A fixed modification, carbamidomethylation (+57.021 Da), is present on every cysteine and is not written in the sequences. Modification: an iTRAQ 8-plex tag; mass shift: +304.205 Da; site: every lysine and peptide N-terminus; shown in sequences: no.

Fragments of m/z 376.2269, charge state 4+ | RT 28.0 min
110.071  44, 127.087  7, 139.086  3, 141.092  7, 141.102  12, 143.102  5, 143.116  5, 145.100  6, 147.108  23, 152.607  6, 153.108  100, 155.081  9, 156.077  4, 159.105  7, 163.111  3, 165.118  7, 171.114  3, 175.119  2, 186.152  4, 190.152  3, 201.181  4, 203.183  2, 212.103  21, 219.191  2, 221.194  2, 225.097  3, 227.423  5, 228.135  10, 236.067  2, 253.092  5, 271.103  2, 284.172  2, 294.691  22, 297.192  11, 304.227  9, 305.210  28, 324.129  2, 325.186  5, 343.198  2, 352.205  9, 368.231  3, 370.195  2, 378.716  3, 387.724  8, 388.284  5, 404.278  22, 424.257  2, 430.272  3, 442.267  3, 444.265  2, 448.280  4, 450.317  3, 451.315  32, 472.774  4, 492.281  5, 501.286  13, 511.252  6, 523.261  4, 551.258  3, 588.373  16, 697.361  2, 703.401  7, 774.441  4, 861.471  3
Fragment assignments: y1 451.315, y2 588.373, y2 2+ 294.691, y3 703.401, y3 2+ 352.205, y4 774.441, y4 2+ 387.724, y5 2+ 444.265, y6 2+ 472.774, y7 2+ 501.286, b1 404.278, y3-H2O 2+ 343.198, y4-H2O 2+ 378.716, y7-H2O 2+ 492.281, internal PGG 212.103, internal GGL 228.135, internal ADH 324.129, internal PGGL 325.186, internal PGGLAD 511.252, Imm-H 110.071, whole tag 305.210
Leading candidate: VPGGLADHK (0.99)
Theoretical neutral mass: 1500.8874 Da
Precursor error: -5.9 ppm
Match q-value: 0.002
Order taken from the database: none

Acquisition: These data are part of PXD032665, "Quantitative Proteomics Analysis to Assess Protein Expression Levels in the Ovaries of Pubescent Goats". Biological source: Capra hircus. The sample: strain: Anhui white goat; material: ovary; itraq mix: prepubertal and pubertal ovaries. Peptides were generated by digestion with trypsin. For these measurements the instrument was Q Exactive HF.